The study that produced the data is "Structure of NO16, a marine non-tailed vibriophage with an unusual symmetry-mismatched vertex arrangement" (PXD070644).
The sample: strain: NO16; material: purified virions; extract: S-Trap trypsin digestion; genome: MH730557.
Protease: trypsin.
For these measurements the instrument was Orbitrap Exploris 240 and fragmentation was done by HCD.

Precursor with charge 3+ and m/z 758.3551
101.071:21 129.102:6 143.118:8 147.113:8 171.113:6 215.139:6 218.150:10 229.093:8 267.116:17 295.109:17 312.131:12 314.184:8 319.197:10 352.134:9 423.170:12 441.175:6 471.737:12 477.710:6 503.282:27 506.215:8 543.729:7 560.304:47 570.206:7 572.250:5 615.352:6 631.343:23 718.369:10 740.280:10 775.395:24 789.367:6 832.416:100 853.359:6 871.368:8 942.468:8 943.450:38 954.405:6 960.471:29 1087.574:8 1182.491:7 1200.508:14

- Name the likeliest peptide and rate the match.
  M(ox)FGAM(ox)TSLTGGGGLQGGSAGPSTAK
Reliability: 99%
Could also be: none

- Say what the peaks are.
  101.07 imm Q; 129.10 y1-H2O; 143.12 internal-GL-CO; 147.11 y1; 171.11 internal-GL; 215.14 internal-LT; 218.15 y2; 229.09 internal-GGGG; 267.12 a2; 295.11 b2; 319.20 y3; 352.13 b3; 423.17 b4; 471.74 y11-H2O 2+; 503.28 y5; 560.30 y6; 570.21 b5; 631.34 y7; 718.37 y8; 740.28 b7-H2O; 775.40 y9; 832.42 y10; 853.36 b8-H2O; 871.37 b8; 942.47 y11-H2O; 943.45 y11-NH3; 954.41 b9-H2O; 960.47 y11; 1182.49 b13-H2O; 1200.51 b13

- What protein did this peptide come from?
  Uncharacterized protein (EAY07_15845, A0AAW4AYI9, Vibrio anguillarum), residues 1 to 25.

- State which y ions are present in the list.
  y1, y2, y3, y5, y6, y7, y8, y9, y10 and y11.

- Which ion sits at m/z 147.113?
  m/z 147.113 is labelled y1, which refers to the last residue (K), charge 1+.